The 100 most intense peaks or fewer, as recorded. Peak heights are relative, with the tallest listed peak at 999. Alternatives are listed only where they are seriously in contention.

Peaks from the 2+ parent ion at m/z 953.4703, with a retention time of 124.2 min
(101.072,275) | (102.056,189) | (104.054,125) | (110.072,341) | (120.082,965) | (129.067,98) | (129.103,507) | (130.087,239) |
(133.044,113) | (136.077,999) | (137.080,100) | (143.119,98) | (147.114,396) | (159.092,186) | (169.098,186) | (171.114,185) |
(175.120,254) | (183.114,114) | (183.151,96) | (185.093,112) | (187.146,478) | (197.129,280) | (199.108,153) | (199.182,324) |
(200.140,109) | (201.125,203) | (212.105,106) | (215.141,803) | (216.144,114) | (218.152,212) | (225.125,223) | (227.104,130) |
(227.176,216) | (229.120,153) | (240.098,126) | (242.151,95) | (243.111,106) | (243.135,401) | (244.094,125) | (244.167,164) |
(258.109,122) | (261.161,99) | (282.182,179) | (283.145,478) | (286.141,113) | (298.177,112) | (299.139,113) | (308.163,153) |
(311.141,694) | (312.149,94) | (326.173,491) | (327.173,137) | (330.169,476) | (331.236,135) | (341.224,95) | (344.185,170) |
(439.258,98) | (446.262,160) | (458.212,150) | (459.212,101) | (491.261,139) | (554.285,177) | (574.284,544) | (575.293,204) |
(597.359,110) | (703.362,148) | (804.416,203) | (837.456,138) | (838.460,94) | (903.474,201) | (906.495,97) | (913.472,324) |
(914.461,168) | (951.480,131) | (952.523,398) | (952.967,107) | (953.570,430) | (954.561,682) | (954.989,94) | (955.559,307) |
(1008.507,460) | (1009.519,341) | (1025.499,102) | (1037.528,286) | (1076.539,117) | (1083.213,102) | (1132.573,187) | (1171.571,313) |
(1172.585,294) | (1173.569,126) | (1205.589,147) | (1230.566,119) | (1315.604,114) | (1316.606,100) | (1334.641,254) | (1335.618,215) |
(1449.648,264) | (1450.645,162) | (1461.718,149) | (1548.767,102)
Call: ELTLDYYGFTEQDLAK, probability 0.90
Modified residues: none
Elemental formula: C87H128N18O30
Error: +11.4 ppm
Protein: 2-oxoglutarate dehydrogenase, mitochondrial (KGD1, A0A1D8PJ26)
Location: 149-164
Species: Candida albicans
Measured neutral mass: 1904.926 Da
Order taken from the database: E1-L2, E11-Q12
What each peak is: 147.11 y(1)+ | 218.15 y(2)+ | 331.24 y(3)+ | 446.26 y(4)+ | 703.36 y(6)+ | 804.42 y(7)+ | 951.48 y(8)+ | 1008.51 y(9)+ | 1171.57 y(10)+ | 1334.64 y(11)+ | 1449.65 y(12)+ | 243.14 b(2)+ | 344.19 b(3)+ | 129.10 y(1)-H2O+ | 130.09 y(1)-NH3+ | 200.14 y(2)-H2O+ | 201.13 y(2)-NH3+ | 225.13 b(2)-H2O+ | 326.17 b(3)-H2O+ | 439.26 b(4)-H2O+ | 554.29 b(5)-H2O+ | 102.06 a(1)+ | 215.14 a(2)+ | 330.17 internal-TLD | 101.07 imm Q | 120.08 imm F | 136.08 imm Y | 137.08 imm Y isotope | 216.14 a(2)+ isotope | 327.17 b(3)-H2O+ isotope | 1009.52 y(9)+ isotope | 1450.65 y(12)+ isotope

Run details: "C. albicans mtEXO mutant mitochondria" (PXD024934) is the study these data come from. Species: Candida albicans. Sample details: material: isolated mitochondria; extract: FASP trypsin digest. Enzyme: trypsin. Measured on LTQ Orbitrap Elite (HCD).